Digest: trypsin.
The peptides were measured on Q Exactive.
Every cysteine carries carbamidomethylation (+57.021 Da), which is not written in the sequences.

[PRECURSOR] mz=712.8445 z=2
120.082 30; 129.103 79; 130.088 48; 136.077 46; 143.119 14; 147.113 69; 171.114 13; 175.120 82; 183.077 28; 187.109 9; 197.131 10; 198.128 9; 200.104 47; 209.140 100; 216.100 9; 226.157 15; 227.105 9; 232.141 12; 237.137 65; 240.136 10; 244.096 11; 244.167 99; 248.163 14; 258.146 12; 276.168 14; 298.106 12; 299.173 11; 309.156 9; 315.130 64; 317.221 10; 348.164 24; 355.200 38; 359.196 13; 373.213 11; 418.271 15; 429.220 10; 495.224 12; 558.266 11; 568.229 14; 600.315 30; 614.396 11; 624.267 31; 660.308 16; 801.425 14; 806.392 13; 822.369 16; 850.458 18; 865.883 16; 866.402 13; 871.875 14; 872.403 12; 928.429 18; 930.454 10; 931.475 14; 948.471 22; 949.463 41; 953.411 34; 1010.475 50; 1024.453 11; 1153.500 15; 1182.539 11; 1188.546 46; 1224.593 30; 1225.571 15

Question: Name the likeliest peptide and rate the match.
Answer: HVEEEPTMVEPK
Match confidence: 0.99
Also possible: none in contention

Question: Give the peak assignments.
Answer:
y1-18 129.103
y1-17 130.088
y1 147.113
a2 209.140
y2-18 226.157
b2 237.137
y2 244.167
b3-18 348.164
y3-18 355.200
y3 373.213
PTMV internal 429.220
b4 495.224
PTMVE internal 558.266
b5 624.267
y7 801.425
b7 822.369
b8 953.411
y10 1188.546

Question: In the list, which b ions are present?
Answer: b2, b4, b5, b7 and b8.

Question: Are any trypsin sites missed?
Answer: No missed sites.

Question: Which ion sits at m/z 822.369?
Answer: m/z 822.369 is labelled b7, which refers to the first 7 residues (HVEEEPT), charge 1+.